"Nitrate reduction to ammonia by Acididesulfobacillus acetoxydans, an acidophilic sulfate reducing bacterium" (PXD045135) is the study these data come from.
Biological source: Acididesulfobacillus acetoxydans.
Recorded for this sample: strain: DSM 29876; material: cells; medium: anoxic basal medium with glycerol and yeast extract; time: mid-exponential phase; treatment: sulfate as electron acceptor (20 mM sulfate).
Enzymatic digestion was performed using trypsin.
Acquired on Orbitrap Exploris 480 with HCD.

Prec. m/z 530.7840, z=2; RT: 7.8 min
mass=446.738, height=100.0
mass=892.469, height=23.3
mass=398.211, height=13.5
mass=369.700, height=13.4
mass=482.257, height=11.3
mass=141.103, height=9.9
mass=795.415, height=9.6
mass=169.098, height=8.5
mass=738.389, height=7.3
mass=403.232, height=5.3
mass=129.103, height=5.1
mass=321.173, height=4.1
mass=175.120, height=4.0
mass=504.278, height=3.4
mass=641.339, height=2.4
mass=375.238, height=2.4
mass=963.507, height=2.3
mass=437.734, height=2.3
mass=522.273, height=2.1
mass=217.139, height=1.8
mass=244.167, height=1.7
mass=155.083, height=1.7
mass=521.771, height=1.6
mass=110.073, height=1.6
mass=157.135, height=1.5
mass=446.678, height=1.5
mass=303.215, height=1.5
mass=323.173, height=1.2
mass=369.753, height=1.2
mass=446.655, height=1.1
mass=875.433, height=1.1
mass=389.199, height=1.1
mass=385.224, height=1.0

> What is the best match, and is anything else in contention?
PAPGPHEVTR (99%)

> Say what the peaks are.
y1 175.120
y3 375.238
y4 504.278
y5 641.339
y5^2+ 321.173
y6 738.389
y6^2+ 369.700
y7 795.415
y7^2+ 398.211
y8 892.469
y8^2+ 446.738
y9 963.507
y9^2+ 482.257
b2 169.098
b4 323.173
y8-18^2+ 437.734
a2 141.103
prec-17^2+ 522.273
internal PG 155.083
imm. H 110.073

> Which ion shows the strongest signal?
The ion at m/z 446.738 is y8^2+, corresponding to the last 8 residues (PGPHEVTR), charge 2+.

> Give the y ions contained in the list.
y1, y3, y4, y5, y6, y7, y8 and y9.

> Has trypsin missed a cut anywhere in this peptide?
None present.

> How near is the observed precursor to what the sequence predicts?
The deviation from the calculated m/z of 530.7803 is +6.9 ppm.